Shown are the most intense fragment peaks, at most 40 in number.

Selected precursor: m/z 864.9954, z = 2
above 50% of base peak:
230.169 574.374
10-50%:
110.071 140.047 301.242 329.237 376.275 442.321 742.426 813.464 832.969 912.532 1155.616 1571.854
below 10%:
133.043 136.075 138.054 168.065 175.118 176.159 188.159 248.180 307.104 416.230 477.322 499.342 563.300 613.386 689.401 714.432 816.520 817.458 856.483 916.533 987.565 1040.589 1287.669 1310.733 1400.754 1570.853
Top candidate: [TMT6plex]-VLGNEAVQDPTK[TMT6plex] (prob. 0.99)
PTMs: a TMT 6/10/11-plex tag on the N-terminus and a TMT 6/10/11-plex tag on K12
Molecular formula: C70[13C]8H131N17[15N]2O24
Calculated mass: 1727.9823 Da
Mass error: -3.5 ppm
Share of listed intensity explained: 74%
Measured neutral mass: 1727.976 Da
Order not shown by the fragments: none
Marked peaks:
- 376.275: y1
- 477.322: y2
- 574.374: y3
- 689.401: y4
- 817.458: y5
- 916.533: y6
- 987.565: y7
- 1287.669: y10
- 1400.754: y11
- 329.237: b1
- 442.321: b2
- 499.342: b3
- 613.386: b4
- 742.426: b5
- 813.464: b6
- 912.532: b7
- 1040.589: b8
- 1155.616: b9
- 301.242: a1
- 714.432: a5
- 856.483: precursor-NH3²⁺
- 230.169: cleaved tag

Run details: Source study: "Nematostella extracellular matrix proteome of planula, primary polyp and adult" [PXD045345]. The sample was prepared from Nematostella vectensis. The digesting enzyme was trypsin. Recorded on Q Exactive.